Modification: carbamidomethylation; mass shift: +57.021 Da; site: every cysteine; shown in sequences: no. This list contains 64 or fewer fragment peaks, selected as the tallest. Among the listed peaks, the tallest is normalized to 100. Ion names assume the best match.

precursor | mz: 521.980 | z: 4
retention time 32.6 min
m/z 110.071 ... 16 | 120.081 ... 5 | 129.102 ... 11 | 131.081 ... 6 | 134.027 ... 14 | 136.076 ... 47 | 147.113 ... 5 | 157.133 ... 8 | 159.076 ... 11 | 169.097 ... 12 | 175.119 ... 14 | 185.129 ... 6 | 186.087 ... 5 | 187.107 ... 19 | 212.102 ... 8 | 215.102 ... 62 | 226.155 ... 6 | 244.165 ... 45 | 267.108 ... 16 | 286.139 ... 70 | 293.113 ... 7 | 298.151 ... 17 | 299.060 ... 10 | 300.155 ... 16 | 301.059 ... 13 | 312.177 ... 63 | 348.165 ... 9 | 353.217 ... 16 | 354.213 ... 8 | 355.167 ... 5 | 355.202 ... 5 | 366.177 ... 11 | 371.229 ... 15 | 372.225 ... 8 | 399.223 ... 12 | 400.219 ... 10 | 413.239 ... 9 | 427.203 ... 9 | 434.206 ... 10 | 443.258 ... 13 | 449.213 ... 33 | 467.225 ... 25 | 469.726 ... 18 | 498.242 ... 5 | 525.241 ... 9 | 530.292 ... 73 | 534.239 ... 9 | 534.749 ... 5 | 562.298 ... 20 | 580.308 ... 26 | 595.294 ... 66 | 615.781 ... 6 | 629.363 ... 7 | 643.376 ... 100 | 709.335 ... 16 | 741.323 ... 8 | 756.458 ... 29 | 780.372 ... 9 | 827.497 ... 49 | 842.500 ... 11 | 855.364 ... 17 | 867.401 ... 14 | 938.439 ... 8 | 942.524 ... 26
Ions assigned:
y1	175.119
y2	312.177
y3	427.203
y4	498.242
y5	595.294
y5 2+	298.151
y6	709.335
y6 2+	355.167
y7	780.372
y8	867.401
y8 2+	434.206
y9	938.439
y9 2+	469.726
y11 2+	615.781
b2	267.108
b3	366.177
b4	467.225
b5	580.308
b7	855.364
y10-H2O 2+	525.241
b3-H2O	348.165
b4-H2O	449.213
b5-H2O	562.298
Imm-H	110.071
Imm-Y	136.076
Ranked matches:
1. HEVTICN[Deamidated]YEASANPADHR 0.99
Modified residues: deamidation on N7
Elemental formula: C86H129N27O32S
Calculated monoisotopic mass: 2083.9018 Da
Matched intensity: 39%
Bonds covered: 14 of 17
Neutral mass: 2083.891 Da
Stretches of unproven order: H1-E2, C6-N7, Y8-E9

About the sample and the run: The biological material was derived from Homo sapiens. Proteins were proteolysed with trypsin. Peptides were fragmented with HCD.